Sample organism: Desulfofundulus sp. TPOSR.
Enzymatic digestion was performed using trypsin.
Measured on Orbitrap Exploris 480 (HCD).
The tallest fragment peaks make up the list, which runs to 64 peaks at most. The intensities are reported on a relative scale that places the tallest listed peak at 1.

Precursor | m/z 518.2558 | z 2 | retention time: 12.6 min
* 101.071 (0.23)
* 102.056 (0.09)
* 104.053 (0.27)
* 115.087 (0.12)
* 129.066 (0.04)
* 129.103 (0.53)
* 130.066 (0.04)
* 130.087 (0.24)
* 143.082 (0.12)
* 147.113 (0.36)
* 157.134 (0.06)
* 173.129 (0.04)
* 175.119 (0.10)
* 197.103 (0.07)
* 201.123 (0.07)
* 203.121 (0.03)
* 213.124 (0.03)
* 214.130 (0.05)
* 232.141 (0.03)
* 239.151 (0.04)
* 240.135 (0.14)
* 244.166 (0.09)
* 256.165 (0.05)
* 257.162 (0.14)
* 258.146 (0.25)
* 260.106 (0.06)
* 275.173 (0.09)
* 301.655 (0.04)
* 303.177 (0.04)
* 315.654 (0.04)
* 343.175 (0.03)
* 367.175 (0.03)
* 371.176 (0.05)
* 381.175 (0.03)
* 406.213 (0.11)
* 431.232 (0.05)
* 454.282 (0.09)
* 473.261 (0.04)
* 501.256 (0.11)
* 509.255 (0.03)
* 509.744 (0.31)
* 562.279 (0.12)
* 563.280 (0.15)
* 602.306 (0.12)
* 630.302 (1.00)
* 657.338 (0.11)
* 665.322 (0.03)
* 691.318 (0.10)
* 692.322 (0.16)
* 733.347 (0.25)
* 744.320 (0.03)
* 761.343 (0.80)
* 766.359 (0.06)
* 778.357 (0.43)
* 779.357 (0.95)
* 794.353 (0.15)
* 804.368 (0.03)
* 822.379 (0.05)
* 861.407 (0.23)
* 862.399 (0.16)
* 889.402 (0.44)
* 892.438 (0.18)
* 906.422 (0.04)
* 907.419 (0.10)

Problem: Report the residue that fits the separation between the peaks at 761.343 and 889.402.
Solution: gap=128.059; residue=glutamine (Q); residue mass=128.059

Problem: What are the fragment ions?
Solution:
- 147.113: y1
- 275.173: y2
- 406.213: y3
- 822.379: y6
- 214.130: b2
- 501.256: b4
- 630.302: b5
- 315.654: b5^2
- 761.343: b6
- 381.175: b6^2
- 889.402: b7
- 129.103: y1-H2O
- 130.087: y1-NH3
- 257.162: y2-H2O
- 258.146: y2-NH3
- 804.368: y6-H2O
- 197.103: b2-NH3
- 744.320: b6-NH3
- 473.261: a4
- 602.306: a5
- 733.347: a6
- 861.407: a7
- 509.255: parent-H2O^2
- 509.744: parent-NH3^2
- 260.106: internal-MQ
- 101.071: immonium Q
- 102.056: immonium E
- 104.053: immonium M

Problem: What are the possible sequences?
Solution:
- GRTWEMQK: confident

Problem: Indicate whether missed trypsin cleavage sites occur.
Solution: 1 in total, after R2.

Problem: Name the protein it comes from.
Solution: Molybdopterin oxidoreductase Fe4S4 domain-containing protein (SAMN02745219_03253, A0A1M6LVR9, Desulfofundulus thermosubterraneus), residues 215 to 222.

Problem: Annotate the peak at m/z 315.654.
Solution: You are looking at b5^2 at m/z 315.654, which corresponds to the first 5 residues (GRTWE), charge 2+.